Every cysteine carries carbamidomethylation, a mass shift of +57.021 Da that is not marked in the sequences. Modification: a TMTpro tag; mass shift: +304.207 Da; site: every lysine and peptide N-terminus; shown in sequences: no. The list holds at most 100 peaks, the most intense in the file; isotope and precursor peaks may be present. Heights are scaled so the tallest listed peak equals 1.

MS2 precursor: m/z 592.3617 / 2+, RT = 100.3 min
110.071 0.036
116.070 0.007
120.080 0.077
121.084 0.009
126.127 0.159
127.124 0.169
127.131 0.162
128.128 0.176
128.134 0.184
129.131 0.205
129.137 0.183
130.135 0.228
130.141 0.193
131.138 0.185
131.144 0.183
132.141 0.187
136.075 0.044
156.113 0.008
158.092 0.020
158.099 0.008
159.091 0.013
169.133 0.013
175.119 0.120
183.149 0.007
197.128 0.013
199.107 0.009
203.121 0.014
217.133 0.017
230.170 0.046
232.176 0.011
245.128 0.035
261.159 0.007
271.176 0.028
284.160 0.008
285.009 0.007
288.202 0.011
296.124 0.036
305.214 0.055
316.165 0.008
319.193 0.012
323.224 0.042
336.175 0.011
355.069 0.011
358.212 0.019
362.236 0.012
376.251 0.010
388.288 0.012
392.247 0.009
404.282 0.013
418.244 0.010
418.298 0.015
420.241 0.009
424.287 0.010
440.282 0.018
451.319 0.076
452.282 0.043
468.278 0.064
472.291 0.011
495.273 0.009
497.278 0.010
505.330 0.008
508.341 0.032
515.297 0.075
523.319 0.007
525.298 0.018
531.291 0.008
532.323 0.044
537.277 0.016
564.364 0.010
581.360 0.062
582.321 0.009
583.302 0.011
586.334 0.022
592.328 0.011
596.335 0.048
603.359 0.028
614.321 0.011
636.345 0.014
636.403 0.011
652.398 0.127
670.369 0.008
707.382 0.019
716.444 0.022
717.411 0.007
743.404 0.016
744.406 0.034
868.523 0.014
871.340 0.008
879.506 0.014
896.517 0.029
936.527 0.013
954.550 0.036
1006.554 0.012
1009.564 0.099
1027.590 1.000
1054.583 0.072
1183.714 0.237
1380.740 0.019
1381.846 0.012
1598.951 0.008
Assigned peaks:
175.12  y1
288.20  y2
532.32  y4
603.36  y5
716.44  y6
468.28  b1
581.36  b2
652.40  b3
896.52  b5
158.09  y1-17
271.18  y2-17
418.24  y3-17
515.30  y4-17
586.33  y5-17
440.28  a1
868.52  a5
1183.71  parent
316.17  int APF
358.21  int PFL
120.08  imm. F
136.08  imm. Y
305.21  tag ion
126.13  reporter
127.12  reporter
127.13  reporter
128.13  reporter
128.13  reporter
129.13  reporter
129.14  reporter
130.14  reporter
130.14  reporter
131.14  reporter
131.14  reporter
132.14  reporter
121.08  imm. F 13C
Suggested sequence: YLAPFLR, almost certain
Mass error: +0.2 ppm | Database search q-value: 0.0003 | Source protein: CCR4-NOT transcription complex subunit 1 (Cnot1, Q6ZQ08) | Position in protein: 2073-2079 | Species: Mus musculus | Order not fixed by the main ion series: P4-F5

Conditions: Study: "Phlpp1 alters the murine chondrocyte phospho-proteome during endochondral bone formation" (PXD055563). The origin of the sample is Mus musculus. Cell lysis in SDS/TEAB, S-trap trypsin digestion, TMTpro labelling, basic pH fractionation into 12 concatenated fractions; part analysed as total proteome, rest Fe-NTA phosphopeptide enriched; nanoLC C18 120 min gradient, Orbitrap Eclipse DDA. Experimental condition: material: chondrocytes; extract: total protein (unenriched); fraction: 10. Proteins were proteolysed with trypsin.